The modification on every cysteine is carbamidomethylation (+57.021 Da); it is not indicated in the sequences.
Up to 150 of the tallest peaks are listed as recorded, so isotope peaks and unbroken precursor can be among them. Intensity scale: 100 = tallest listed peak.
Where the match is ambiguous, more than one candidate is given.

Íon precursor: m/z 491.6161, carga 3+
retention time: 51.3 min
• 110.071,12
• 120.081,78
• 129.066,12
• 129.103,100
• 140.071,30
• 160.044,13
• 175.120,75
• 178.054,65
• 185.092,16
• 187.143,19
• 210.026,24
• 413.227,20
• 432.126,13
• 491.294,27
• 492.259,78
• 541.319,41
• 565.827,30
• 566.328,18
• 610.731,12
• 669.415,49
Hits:
1. QTIFNSIKKTHR, probable, 90%
PTMs: none
Chemical formula: C65H109N21O18
Share of listed intensity explained: 44%
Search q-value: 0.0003
Protein match: Pyruvate dehydrogenase E1 component subunit beta (LtaPh_2518000, A0A640KP99)
Location: 269-280
Protein's organism: Leishmania tarentolae
Measured neutral mass: 1471.826 Da
Stretches of unproven order: Q1-I3, F4-I7, T10-H11
Matched peaks: y1 at 175.120; y3 at 413.227; y4 at 541.319; y5 at 669.415; y9++ at 565.827; immonium H at 110.071; immonium F at 120.081; y9++ 13C at 566.328

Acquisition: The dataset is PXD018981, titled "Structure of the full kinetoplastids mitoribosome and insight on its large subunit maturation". The study's record names Leishmania tarentolae and Trypanosoma cruzi cruzi. Digested with trypsin. MS/MS acquired on Q Exactive.